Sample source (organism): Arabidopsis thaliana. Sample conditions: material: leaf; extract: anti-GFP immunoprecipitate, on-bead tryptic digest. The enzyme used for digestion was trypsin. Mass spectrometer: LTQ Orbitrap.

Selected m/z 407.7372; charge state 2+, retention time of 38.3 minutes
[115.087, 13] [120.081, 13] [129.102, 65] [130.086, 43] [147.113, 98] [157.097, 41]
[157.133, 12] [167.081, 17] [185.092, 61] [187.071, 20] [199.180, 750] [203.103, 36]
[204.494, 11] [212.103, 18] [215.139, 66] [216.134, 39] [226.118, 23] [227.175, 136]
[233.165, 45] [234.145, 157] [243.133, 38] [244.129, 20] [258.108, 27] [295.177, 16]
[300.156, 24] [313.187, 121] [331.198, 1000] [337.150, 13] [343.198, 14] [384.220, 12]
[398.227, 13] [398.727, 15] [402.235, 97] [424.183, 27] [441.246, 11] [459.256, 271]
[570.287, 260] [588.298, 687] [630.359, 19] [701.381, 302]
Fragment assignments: y1 +K = 147.113, y2 +S = 234.145, y3 +P = 331.198, y4 +A = 402.235, y5 +G = 459.256, y6 +E = 588.298, y7 +L = 701.381, b2 +LL = 227.175, y1-H2O = 129.102, y1-NH3 = 130.086, y2-H2O = 216.134, y3-H2O = 313.187, y4-H2O = 384.220, y5-H2O = 441.246, y6-H2O = 570.287, a2 = 199.180, internal PS-CO = 157.097, internal PS-H2O = 167.081, internal PS = 185.092, internal EG = 187.071, internal LE-CO = 215.139, internal GAP = 226.118, internal LE = 243.133, internal EGA = 258.108, internal LEG = 300.156
Proposed sequence: LLEGAPSK
ID confidence: near certain
Other possibilities: none in contention
Modifications: none | Explained intensity: 94% | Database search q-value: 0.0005 | Taxon: Arabidopsis thaliana | Precursor neutral mass: 813.460 Da